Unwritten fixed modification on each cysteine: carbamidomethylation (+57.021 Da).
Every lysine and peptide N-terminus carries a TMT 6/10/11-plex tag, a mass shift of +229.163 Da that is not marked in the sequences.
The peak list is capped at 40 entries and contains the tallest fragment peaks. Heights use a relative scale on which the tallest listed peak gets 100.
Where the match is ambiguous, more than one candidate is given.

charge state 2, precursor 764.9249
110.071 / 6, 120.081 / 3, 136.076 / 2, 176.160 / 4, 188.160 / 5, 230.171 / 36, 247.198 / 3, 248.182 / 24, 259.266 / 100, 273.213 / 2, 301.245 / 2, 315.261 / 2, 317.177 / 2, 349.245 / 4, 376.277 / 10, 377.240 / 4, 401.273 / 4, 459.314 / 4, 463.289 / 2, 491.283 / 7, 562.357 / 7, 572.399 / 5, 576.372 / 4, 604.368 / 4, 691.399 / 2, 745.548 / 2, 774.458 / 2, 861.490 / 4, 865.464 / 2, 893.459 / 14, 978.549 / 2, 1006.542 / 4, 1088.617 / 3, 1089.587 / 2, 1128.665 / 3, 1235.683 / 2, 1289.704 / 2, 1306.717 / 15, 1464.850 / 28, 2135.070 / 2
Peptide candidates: {"FNLSSDLM(ox)K": "99%"}
Mods: oxidation on M8 | Chemical formula: C62[13C]8H115N13[15N]2O20S | Calculated mass: 1527.8373 Da | Error: -1.3 ppm | Matched intensity: 35% | Backbone bonds with an ion: 7 of 8 | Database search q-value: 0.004 | Protein: DEAD-box ATP-dependent RNA helicase CshA (cshA, P96614) | Protein positions: 8-16 | Precursor neutral mass: 1527.835 Da | Specificity: one end was not made by the enzyme
Ion assignments:
110.071 / 6 (none), 120.081 / 3 (imm(F)), 136.076 / 2 (none), 176.160 / 4 (none), 188.160 / 5 (none), 230.171 / 36 (tag ion), 247.198 / 3 (none), 248.182 / 24 (none), 259.266 / 100 (none), 273.213 / 2 (none), 301.245 / 2 (none), 315.261 / 2 (none), 317.177 / 2 (none), 349.245 / 4 (a1), 376.277 / 10 (y1), 377.240 / 4 (b1), 401.273 / 4 (none), 459.314 / 4 (y2-CH4SO), 463.289 / 2 (a2), 491.283 / 7 (b2), 562.357 / 7 (none), 572.399 / 5 (y3-CH4SO), 576.372 / 4 (a3), 604.368 / 4 (b3), 691.399 / 2 (b4), 745.548 / 2 (none), 774.458 / 2 (y5-CH4SO), 861.490 / 4 (y6-CH4SO), 865.464 / 2 (a6), 893.459 / 14 (b6), 978.549 / 2 (a7), 1006.542 / 4 (b7), 1088.617 / 3 (y8-CH4SO), 1089.587 / 2 (b8-CH4SO), 1128.665 / 3 (none), 1235.683 / 2 (none), 1289.704 / 2 (none), 1306.717 / 15 (none), 1464.850 / 28 (none), 2135.070 / 2 (none)

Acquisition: This sample is of Bacillus subtilis PY79 origin. Protein digestion was performed with trypsin. MS/MS acquired on Orbitrap Fusion.